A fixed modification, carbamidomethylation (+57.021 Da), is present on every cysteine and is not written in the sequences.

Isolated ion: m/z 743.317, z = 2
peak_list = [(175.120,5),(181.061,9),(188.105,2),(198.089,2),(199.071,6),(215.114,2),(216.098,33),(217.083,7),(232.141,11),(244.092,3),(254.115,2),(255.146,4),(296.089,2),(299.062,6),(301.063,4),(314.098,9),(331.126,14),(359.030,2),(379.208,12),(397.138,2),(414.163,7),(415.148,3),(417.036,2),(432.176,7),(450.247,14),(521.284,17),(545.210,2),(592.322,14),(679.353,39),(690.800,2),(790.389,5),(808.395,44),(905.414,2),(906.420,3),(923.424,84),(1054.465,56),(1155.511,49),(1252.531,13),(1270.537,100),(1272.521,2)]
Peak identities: y1 +R at 175.120, y2 +G at 232.141, y3 +F at 379.208, y4 +A at 450.247, y5 +A at 521.284, y6 +A at 592.322, y7 +S at 679.353, y8 +E at 808.395, y9 +D at 923.424, y10 +M at 1054.465, y11 +T at 1155.511, y12 +D at 1270.537, b2 +SQ at 216.098, b3 +D at 331.126, b4 +T at 432.176, y2-NH3 at 215.114, y8-H2O at 790.389, y9-H2O at 905.414, y12-H2O at 1252.531, y13-H2O 2+ at 690.800, b2-H2O at 198.089, b2-NH3 at 199.071, b3-NH3 at 314.098, b4-H2O at 414.163, b4-NH3 at 415.148, a2 at 188.105, internal DT at 217.083, internal QD at 244.092
Potential peptides:
1. SQDTMDESAAAFGR | 99%
Mods: none | Calculated monoisotopic mass: 1484.6202 Da | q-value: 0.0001 | Source protein: THAP domain-containing protein 4-like isoform X1 (LOC113495994, A0A7E5VR48)

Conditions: Species listed for the study: Spodoptera frugiperda and Trichoplusia ni. Conditions of this sample: strain: High Five; material: cells; extract: tryptic peptides, high pH reversed-phase prefractionated; method: MaxQuant Andromeda peak list, HCD FTMS. The protein sample was treated with trypsin for digestion. Note that fragments of known charge are reported as if singly charged.